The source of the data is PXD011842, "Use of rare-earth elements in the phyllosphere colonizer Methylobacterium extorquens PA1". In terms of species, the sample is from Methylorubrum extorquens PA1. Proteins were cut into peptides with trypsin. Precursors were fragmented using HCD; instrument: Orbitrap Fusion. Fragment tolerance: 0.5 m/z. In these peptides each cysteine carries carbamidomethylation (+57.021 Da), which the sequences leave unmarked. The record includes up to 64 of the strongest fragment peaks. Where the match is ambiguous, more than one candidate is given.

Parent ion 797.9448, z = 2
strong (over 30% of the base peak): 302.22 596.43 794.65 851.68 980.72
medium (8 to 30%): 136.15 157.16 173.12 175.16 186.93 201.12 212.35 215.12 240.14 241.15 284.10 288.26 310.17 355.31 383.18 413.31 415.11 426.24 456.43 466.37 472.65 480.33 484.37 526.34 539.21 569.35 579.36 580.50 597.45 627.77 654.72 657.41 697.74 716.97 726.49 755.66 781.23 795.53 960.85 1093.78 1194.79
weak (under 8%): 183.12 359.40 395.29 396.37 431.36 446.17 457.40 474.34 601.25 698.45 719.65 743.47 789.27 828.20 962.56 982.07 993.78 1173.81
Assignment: AETVTIEGPAGPLALR, probability 99%
Theoretical neutral mass: 1593.8726 Da; Mass error: +1.5 ppm; Intensity explained: 50%; Bonds covered: 12 of 15; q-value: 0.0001; From protein: Alpha/beta hydrolase (BK022_03185, A0A1S1P948); Residues: 61-76; Organism: Methylorubrum extorquens
Peak assignments:
- y9, 851.68
- y10, 980.72
- y8, 794.65
- b3, 302.22
- b3-H2O, 284.10
- y11, 1093.78
- b2, 201.12
- b4-H2O, 383.18
- y12, 1194.79
- b5-H2O, 484.37
- y2, 288.26
- y5, 569.35
- y8 13C, 795.53
- y1, 175.16
- a2, 173.12
- y4, 472.65
- b7-H2O, 726.49
- y1-H2O, 157.16
- y10-H2O, 962.56
- precursor-H2O(2+), 789.27
- a5, 474.34
- y3, 359.40
- b2-H2O, 183.12